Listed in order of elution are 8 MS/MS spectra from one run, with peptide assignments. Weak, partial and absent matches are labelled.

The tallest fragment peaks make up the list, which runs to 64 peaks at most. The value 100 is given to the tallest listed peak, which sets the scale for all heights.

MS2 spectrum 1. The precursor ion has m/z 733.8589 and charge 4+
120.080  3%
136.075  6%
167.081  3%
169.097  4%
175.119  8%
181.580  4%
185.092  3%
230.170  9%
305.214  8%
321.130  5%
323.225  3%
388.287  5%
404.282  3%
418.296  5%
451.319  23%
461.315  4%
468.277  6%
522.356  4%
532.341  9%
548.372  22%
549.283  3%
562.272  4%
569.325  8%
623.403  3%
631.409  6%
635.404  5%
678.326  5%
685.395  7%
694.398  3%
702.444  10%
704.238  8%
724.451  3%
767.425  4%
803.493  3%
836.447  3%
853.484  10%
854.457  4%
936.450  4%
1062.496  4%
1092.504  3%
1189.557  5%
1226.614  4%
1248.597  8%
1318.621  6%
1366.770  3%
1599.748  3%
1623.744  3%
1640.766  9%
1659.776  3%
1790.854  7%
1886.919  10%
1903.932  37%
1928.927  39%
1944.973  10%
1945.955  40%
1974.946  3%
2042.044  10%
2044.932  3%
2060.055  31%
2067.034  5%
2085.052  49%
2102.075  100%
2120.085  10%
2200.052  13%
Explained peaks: 451.319 = y1 +K(+304.21) | 548.372 = y2 +P | 635.404 = y3 +S | 803.493 = y5 +PA | 468.277 = b1 +(+304.21)-Y | 569.325 = b2 +T | 767.425 = b4 +PT | 854.457 = b5 +S | 678.326 = y9-H2O^2 | 836.447 = b5-H2O | 2200.052 = b18-H3PO4 | 136.075 = Imm-Y | 305.214 = cleaved tag
Matches: {"(+304.21)-YTPTSPSYSPSSPEYT(+79.97)PASPK(+304.21)": "very low, 20%", "(+304.21)-YTPTSPSY(+79.97)SPSSPEYTPASPK(+304.21)": "very low, 15%", "(+304.21)-YTPTSPSYSPSSPEY(+79.97)TPASPK(+304.21)": "very low, 15%", "(+304.21)-YTPTSPSYS(+79.97)PSSPEYTPASPK(+304.21)": "very low, 15%", "another sequence or form": "very low, 35%"}
The peaks do not settle the modification site.

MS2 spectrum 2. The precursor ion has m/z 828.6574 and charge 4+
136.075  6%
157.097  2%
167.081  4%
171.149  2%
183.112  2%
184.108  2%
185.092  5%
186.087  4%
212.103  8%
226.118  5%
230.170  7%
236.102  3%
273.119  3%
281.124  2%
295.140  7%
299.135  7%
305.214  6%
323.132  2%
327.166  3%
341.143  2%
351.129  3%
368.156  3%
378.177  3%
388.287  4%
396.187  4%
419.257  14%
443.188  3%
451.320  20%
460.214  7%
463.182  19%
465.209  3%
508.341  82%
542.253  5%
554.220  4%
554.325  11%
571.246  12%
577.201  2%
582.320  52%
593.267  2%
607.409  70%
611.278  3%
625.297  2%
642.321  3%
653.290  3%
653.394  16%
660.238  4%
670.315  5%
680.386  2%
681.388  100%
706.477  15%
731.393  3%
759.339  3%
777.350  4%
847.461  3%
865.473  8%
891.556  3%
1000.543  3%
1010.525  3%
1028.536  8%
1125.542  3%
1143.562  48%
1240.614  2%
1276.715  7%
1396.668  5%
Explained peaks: 451.320 = y1 +K(+304.21) | 508.341 = y2 +G | 607.409 = y3 +V | 706.477 = y4 +V | 891.556 = y6 +GQ | 1276.715 = y10 | 419.257 = b1 +(+304.21)-N | 582.320 = b2 +Y | 681.388 = b3 +V | 865.473 = b5 +PS | 1028.536 = b6 +Y | 1143.562 = b7 +D | 1240.614 = b8 +P | 847.461 = b5-H2O | 1010.525 = b6-H2O | 1125.542 = b7-H2O | 1396.668 = b10-H3PO4 | 554.325 = a2 | 653.394 = a3 | 1000.543 = a6 | 157.097 = int VG | 167.081 = int PS-H2O | 184.108 = int PN-CO | 185.092 = int PS | 186.087 = int GQ | 212.103 = int PN | 226.118 = int PQ | 273.119 = int SGQ | 281.124 = int PNS-H2O | 299.135 = int PNS | 327.166 = int PQT | 443.188 = int PNSSG | 463.182 = int PSYD | 542.253 = int PQTSQ | 571.246 = int PNSSGQ | 577.201 = int PSS(+79.97)PQ | 136.075 = Imm-Y | 305.214 = cleaved tag
Matches: {"(+304.21)-NYVPSYDPSS(+79.97)PQTSQPNSSGQVVGK(+304.21)": "moderate, 65%", "(+304.21)-NYVPSYDPS(+79.97)SPQTSQPNSSGQVVGK(+304.21)": "very low, 15%", "(+304.21)-NYVPSYDPSSPQTS(+79.97)QPNSSGQVVGK(+304.21)": "very low, 10%"}
The peaks do not settle the modification site.

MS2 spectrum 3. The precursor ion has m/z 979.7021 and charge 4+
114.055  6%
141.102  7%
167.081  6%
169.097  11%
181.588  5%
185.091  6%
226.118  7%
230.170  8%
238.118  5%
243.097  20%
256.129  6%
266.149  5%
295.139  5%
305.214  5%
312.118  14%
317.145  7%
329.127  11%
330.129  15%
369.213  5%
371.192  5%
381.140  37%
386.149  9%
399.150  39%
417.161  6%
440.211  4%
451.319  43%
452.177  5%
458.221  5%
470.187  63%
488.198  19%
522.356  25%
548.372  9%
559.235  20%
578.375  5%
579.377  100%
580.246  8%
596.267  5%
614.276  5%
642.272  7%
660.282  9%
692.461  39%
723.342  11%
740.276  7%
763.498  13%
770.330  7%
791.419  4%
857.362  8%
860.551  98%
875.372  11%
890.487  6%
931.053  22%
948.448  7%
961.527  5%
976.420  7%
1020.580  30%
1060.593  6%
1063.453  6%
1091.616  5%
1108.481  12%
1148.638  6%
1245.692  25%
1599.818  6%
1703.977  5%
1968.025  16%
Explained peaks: 451.319 = y1 +K(+304.21) | 522.356 = y2 +A | 579.377 = y3 +G | 692.461 = y4 +L | 763.498 = y5 +A | 860.551 = y6 +P | 1020.580 = y7 +C(+57.02) | 1091.616 = y8 +A | 1148.638 = y9 +G | 1245.692 = y10 +P | 114.055 = b1 +(+42.01)-A | 243.097 = b2 +E | 330.129 = b3 +S | 417.161 = b4 +S | 488.198 = b5 +A | 559.235 = b6 +A | 660.282 = b7 +T | 875.372 = b9 +QS | 1599.818 = y16-H3PO4 | 1968.025 = y20-H3PO4 | 312.118 = b3-H2O | 399.150 = b4-H2O | 470.187 = b5-H2O | 642.272 = b7-H2O | 770.330 = b8-H2O | 857.362 = b9-H2O | 141.102 = int PA-CO | 167.081 = int SP-H2O | 169.097 = int PA | 185.091 = int SP | 226.118 = int PGA | 238.118 = int PSA-H2O | 256.129 = int PSA | 317.145 = int TQS | 329.127 = int AC(+57.02)P | 369.213 = int PSAL | 371.192 = int SPSV | 386.149 = int PGAC(+57.02) | 458.221 = int PSVSS | 305.214 = cleaved tag
Matches: {"(+42.01)-AESSAATQSPSVSSSSSGAEPSALGGGGGS(+79.97)PGAC(+57.02)PALGAK(+304.21)": "very low, 25%", "(+42.01)-AESSAATQSPS(+79.97)VSSSSSGAEPSALGGGGGSPGAC(+57.02)PALGAK(+304.21)": "very low, 25%", "(+42.01)-AESSAATQSPSVS(+79.97)SSSSGAEPSALGGGGGSPGAC(+57.02)PALGAK(+304.21)": "very low, 10%", "(+42.01)-AESSAATQS(+79.97)PSVSSSSSGAEPSALGGGGGSPGAC(+57.02)PALGAK(+304.21)": "very low, 10%", "another sequence or form": "very low, 30%"}
The peaks do not settle the modification site.

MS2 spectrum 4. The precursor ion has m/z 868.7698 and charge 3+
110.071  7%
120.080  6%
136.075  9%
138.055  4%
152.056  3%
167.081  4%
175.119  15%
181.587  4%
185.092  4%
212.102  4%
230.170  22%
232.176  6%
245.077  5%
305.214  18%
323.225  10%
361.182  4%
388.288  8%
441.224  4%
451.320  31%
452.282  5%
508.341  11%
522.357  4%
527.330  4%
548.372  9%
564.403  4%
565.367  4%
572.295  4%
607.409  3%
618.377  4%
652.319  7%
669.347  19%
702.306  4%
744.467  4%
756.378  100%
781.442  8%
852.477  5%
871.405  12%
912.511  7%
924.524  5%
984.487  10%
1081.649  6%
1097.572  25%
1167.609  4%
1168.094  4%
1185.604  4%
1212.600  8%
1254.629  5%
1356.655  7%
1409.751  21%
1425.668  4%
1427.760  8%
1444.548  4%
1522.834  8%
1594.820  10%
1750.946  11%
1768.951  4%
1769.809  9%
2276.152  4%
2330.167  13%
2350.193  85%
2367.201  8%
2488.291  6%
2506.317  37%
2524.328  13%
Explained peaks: 175.119 = y1 +R | 572.295 = y5 | 669.347 = y6 +P | 756.378 = y7 +S | 871.405 = y8 +D | 984.487 = y9 +L | 1097.572 = y10 +L | 1212.600 = y11 +D | 1356.655 = y13 +GS | 1081.649 = b4 | 441.224 = y3-NH3 | 652.319 = y6-NH3 | 1425.668 = y14-H3PO4 | 1769.809 = y17-H3PO4 | 1409.751 = b8-H3PO4 | 1522.834 = b9-H3PO4 | 1750.946 = b11-H3PO4 | 212.102 = int PGG | 305.214 = cleaved tag
Matches: {"(+304.21)-K(+304.21)TNES(+79.97)GSDLLDSPGGPWR": "high, 90%", "(+304.21)-K(+304.21)TNESGS(+79.97)DLLDSPGGPWR": "very low, 10%"}
The peaks do not settle the modification site.
Monoisotopic mass: 2603.2878 Da; Order not shown by the fragments: K1-E4, G6-S7, G14-W17

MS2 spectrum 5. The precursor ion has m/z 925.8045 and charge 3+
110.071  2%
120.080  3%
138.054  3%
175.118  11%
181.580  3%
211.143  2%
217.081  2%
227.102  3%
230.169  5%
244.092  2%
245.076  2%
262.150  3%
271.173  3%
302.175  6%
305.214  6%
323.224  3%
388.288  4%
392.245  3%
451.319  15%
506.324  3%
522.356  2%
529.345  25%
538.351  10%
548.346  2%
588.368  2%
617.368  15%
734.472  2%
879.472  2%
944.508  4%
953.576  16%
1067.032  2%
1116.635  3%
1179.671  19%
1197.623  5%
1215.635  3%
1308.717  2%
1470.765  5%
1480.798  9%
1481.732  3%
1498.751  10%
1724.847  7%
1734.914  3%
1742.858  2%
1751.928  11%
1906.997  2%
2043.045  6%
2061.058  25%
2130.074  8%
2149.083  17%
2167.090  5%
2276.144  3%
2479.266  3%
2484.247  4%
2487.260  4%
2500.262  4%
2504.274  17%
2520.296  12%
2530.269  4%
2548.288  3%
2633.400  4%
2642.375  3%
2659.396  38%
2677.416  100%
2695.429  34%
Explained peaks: 175.118 = y1 +R | 529.345 = y4 +QLI | 953.576 = y8 | 1179.671 = y10 +PE | 1308.717 = y11 +E | 1480.798 = y13 +AT | 1751.928 = y15 +RD | 2061.058 = y18 +PPD | 392.245 = b1 +(+304.21)-S | 548.346 = b2 +R | 271.173 = y2-NH3 | 1734.914 = y15-NH3 | 2043.045 = y18-H2O | 2130.074 = y19-H3PO4 | 617.368 = b3-H3PO4 | 1197.623 = b8-H3PO4 | 1498.751 = b11-H3PO4 | 1724.847 = b13-H3PO4 | 2149.083 = b17-H3PO4 | 305.214 = cleaved tag
Matches: {"(+304.21)-SRS(+79.97)PPDRDATEPEPLVDQLIR": "very high, 98%"}
Monoisotopic mass: 2774.3925 Da; Order not shown by the fragments: P4-D6, R7-D8, A9-T10, P12-E13, P14-D17, Q18-I20

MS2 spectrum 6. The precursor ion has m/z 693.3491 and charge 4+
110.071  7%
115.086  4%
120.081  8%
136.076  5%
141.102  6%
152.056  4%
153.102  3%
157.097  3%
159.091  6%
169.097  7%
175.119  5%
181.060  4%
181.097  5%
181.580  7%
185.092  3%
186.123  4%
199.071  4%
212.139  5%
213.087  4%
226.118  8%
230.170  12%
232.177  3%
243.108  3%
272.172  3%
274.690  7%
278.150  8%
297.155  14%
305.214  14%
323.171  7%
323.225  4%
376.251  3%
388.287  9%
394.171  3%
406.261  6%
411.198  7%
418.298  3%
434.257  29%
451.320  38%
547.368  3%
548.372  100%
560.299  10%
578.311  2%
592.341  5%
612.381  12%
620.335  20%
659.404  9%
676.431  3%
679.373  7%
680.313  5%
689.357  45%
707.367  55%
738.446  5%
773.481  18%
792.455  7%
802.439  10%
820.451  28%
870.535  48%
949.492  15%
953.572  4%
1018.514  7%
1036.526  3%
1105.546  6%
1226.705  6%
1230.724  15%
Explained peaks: 451.320 = y1 +K(+304.21) | 548.372 = y2 +P | 274.690 = y2^2 | 676.431 = y3 +Q | 773.481 = y4 +P | 870.535 = y5 +P | 434.257 = b1 +(+304.21)-E | 620.335 = b2 +W | 707.367 = b3 +S | 820.451 = b4 +L | 949.492 = b5 +E | 1036.526 = b6 +S | 659.404 = y3-NH3 | 953.572 = y6-H2O | 689.357 = b3-H2O | 802.439 = b4-H2O | 1018.514 = b6-H2O | 1105.546 = b7-H3PO4 | 406.261 = a1 | 592.341 = a2 | 679.373 = a3 | 792.455 = a4 | 141.102 = int PA-CO | 169.097 = int PA | 226.118 = int PQ | 243.108 = int QN | 297.155 = int PAQ | 323.171 = int PPQ | 411.198 = int PAQN | 159.091 = Imm-W | 305.214 = cleaved tag
Matches: {"(+304.21)-EWSLESS(+79.97)PAQNWTPPQPK(+304.21)": "low, 60%", "(+304.21)-EWSLESSPAQNWT(+79.97)PPQPK(+304.21)": "low, 40%"}
The peaks do not settle the modification site.

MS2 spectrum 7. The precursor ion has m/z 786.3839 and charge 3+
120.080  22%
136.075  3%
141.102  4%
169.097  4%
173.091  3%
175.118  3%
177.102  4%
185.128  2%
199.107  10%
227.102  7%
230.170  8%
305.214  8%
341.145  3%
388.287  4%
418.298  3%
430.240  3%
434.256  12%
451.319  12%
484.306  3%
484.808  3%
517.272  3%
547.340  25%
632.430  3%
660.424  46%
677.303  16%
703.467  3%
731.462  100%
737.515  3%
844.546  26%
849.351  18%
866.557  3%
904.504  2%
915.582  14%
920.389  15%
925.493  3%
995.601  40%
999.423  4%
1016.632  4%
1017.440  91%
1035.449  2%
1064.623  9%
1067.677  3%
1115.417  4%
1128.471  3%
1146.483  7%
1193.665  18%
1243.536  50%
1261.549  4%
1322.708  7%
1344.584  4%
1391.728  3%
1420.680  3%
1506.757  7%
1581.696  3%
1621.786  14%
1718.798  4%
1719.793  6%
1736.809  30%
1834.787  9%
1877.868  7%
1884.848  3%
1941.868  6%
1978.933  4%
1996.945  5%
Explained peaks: 175.118 = y1 +R | 1115.417 = y10 | 434.256 = b1 +(+304.21)-E | 547.340 = b2 +L | 660.424 = b3 +L | 731.462 = b4 +A | 844.546 = b5 +L | 915.582 = b6 +A | 1016.632 = b7 +T | 430.240 = y4-H3PO4 | 517.272 = y5-H3PO4 | 677.303 = y6-H3PO4 | 920.389 = y9-H3PO4 | 1017.440 = y10-H3PO4 | 1146.483 = y11-H3PO4 | 1243.536 = y12-H3PO4 | 1344.584 = y13-H3PO4 | 632.430 = a3 | 703.467 = a4 | 141.102 = int PA-CO | 169.097 = int PA | 173.091 = int AT | 185.128 = int LA | 199.107 = int TP | 227.102 = int PE | 341.145 = int PAGD | 305.214 = cleaved tag
Matches: {"(+304.21)-ELLALATPEPAGDC(+57.02)SS(+79.97)VSR": "low, 55%", "(+304.21)-ELLALATPEPAGDC(+57.02)SSVS(+79.97)R": "very low, 30%", "(+304.21)-ELLALATPEPAGDC(+57.02)S(+79.97)SVSR": "very low, 15%"}
The peaks do not settle the modification site.

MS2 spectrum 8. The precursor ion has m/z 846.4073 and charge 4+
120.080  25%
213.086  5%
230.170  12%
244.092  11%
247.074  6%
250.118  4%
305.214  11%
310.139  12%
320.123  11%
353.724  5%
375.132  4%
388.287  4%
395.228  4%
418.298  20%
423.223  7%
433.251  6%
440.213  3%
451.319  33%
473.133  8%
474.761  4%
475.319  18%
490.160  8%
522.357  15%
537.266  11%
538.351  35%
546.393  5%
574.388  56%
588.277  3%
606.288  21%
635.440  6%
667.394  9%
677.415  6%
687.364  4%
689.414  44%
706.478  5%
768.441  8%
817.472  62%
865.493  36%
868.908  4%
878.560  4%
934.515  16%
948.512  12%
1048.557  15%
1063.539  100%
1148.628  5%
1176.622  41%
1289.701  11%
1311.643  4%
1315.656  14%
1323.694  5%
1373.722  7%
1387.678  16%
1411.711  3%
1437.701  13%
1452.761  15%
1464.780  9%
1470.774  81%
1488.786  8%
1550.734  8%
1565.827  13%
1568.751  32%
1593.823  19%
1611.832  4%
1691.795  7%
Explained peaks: 451.319 = y1 +K(+304.21) | 538.351 = y2 +S | 667.394 = y3 +E | 768.441 = y4 +T | 865.493 = y5 +P | 433.251 = y5^2 | 1568.751 = y11 | 418.298 = b1 +(+304.21)-L | 475.319 = b2 +G | 574.388 = b3 +V | 689.414 = b4 +D | 817.472 = b5 +Q | 948.512 = b6 +M | 1063.539 = b7 +D | 1176.622 = b8 +L | 1323.694 = b9 +F | 934.515 = y6-H3PO4 | 1048.557 = y7-H3PO4 | 1373.722 = y10-H3PO4 | 687.364 = y10-H3PO4^2 | 1470.774 = y11-H3PO4 | 1550.734 = y11-H2O | 546.393 = a3 | 1148.628 = a8 | 1691.795 = prec^2 | 213.086 = int PD | 244.092 = int DQ | 247.074 = int MD | 310.139 = int PPD | 320.123 = int FGD | 375.132 = int DQM | 423.223 = int PPDL | 440.213 = int PDLN | 490.160 = int DQMD | 537.266 = int PPDLN | 120.080 = Imm-F | 305.214 = cleaved tag
Matches: {"(+304.21)-LGVDQMDLFGDMSTPPDLNS(+79.97)PTESK(+304.21)": "very high, 99%"}
Monoisotopic mass: 3381.6007 Da; Order not shown by the fragments: G10-T14, P15-S20

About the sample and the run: The sample derives from Mus musculus. Conditions of this sample: material: chondrocytes; extract: phosphopeptide enriched (Fe-NTA); fraction: 11. The peptides come from proteins digested with trypsin. Mass spectrometer used: Orbitrap Fusion Lumos.